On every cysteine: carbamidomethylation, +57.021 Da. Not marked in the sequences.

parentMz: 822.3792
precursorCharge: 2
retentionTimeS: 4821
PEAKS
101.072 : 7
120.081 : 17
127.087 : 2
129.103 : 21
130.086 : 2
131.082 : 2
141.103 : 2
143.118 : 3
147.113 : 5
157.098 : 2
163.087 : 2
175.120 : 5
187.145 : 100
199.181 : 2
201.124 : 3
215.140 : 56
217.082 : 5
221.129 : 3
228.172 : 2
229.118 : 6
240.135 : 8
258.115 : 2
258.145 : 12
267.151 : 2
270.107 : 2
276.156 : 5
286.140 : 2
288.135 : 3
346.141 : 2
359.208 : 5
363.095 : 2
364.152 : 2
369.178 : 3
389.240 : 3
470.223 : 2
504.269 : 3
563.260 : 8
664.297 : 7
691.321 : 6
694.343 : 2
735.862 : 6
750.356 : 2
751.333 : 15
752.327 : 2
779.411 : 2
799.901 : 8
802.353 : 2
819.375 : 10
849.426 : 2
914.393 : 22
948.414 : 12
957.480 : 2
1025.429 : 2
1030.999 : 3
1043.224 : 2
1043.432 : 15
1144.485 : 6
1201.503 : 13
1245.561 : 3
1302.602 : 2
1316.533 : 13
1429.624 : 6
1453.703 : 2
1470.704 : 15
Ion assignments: y1-H2O = 129.103, y1-NH3 = 130.086, y1 = 147.113, a2 = 187.145, internal-LD-CO = 201.124, b2 = 215.140, internal-LD = 229.118, y2-H2O = 258.145, y2 = 276.156, internal-LDG = 286.140, internal-SCD = 363.095, y3 = 389.240, y4 = 504.269, y5 = 664.297, y6 = 751.333, y7 = 914.393, y8-H2O = 1025.429, y8 = 1043.432, y9 = 1144.485, y10 = 1201.503, y11 = 1316.533, y12 = 1429.624
Peptide call: TLLDGTEYSCDLEK [0.99]
Modifications: only the fixed ones | Calculated mass: 1642.7396 Da | Precursor mass error: +2.6 ppm | Share of listed intensity explained: 65% | Neutral mass: 1642.744 Da

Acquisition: The analysed material came from Homo sapiens. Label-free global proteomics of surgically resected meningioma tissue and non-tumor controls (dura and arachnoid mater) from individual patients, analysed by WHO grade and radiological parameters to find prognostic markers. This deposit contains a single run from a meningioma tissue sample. Recorded for this sample: material: brain tumor tissue; clinical group: meningioma. Protease: trypsin. Spectra from Q Exactive, fragmentation method HCD.